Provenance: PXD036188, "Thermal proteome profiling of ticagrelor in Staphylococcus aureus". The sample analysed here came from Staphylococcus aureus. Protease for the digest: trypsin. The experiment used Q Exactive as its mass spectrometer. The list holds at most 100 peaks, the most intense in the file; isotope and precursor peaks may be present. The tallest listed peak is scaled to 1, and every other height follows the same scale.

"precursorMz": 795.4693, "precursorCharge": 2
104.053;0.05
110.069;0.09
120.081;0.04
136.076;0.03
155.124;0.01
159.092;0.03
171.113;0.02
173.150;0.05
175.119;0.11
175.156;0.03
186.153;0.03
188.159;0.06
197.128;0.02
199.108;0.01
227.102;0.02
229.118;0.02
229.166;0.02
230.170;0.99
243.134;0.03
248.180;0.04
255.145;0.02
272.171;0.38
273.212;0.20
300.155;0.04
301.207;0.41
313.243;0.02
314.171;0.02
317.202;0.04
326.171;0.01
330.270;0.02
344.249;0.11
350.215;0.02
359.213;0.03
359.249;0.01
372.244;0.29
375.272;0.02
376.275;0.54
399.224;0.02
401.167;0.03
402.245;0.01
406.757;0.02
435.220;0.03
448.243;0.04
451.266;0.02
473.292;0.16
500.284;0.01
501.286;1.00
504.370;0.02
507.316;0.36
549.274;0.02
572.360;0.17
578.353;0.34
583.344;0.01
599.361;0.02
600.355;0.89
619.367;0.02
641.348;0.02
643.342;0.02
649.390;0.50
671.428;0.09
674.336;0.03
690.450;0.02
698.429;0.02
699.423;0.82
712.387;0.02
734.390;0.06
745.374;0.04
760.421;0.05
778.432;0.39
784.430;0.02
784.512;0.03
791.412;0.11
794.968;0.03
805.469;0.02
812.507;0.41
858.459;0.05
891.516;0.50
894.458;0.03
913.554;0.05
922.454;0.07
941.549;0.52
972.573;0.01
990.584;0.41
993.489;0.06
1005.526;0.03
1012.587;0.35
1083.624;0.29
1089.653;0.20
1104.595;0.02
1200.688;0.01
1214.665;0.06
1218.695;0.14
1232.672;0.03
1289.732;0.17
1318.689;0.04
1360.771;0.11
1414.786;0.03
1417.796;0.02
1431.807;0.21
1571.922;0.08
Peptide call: (tmt)-AAEVVLEAAMK(tmt)
Reliability: secure
Modifications: a TMT 6/10/11-plex tag on the N-terminus and a TMT 6/10/11-plex tag on K11
Formula: C65[13C]8H126N14[15N]2O20S
Monoisotopic mass: 1588.9264 Da
Backbone bonds with an ion: 10 of 10
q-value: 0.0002
Measured neutral mass: 1588.924 Da
Residues whose order the peaks leave open: none
Fragment annotation: 376.275 y1+, 507.316 y2+, 578.353 y3+, 649.390 y4+, 778.432 y5+, 891.516 y6+, 990.584 y7+, 1089.653 y8+, 1218.695 y9+, 1289.732 y10+, 301.207 b1+, 372.244 b2+, 501.286 b3+, 600.355 b4+, 699.423 b5+, 812.507 b6+, 941.549 b7+, 1012.587 b8+, 1083.624 b9+, 1214.665 b10+, 359.249 y1-NH3+, 760.421 y5-H2O+, 972.573 y7-H2O+, 1200.688 y9-H2O+, 273.212 a1+, 344.249 a2+, 473.292 a3+, 572.360 a4+, 671.428 a5+, 784.512 a6+, 913.554 a7+, 229.118 int(EV), 243.134 int(LE), 300.155 int(AEV), 314.171 int(LEA), 399.224 int(AEVV), 104.053 immonium M, 230.170 whole tag